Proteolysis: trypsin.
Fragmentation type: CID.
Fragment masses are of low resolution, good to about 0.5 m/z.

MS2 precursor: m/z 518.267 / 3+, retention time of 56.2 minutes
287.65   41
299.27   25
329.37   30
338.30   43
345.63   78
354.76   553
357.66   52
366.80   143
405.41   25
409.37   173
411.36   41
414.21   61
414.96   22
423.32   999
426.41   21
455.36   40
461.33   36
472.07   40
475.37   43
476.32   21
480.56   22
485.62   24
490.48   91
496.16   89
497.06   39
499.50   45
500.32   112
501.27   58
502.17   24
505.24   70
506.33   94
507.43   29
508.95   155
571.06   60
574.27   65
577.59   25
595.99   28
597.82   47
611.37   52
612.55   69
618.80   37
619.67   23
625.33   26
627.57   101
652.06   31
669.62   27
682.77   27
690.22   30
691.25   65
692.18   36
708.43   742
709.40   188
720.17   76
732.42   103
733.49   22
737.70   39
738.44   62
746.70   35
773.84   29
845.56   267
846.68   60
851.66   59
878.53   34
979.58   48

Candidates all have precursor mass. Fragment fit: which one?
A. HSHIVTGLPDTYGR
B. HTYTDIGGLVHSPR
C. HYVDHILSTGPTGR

HSHIVTGLPDTYGR, labeled A. b and y ion matches: 19 for A, 8 for B and 6 for C.

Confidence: 99%
Peaks accounted for: y6(2+) at 354.76 | b7(2+) at 366.80 | y7(2+) at 411.36 | b8(2+) at 423.32 | b4 at 475.37 | y9(2+) at 490.48 | y4 at 496.16 | y4+i at 497.06 | b5 at 574.27 | y5 at 611.37 | y6 or y13(2+) at 708.43 | b7 at 732.42 | b7+i at 733.49 | b8 at 845.56 | b8+i at 846.68 | y8 at 878.53 | y9 at 979.58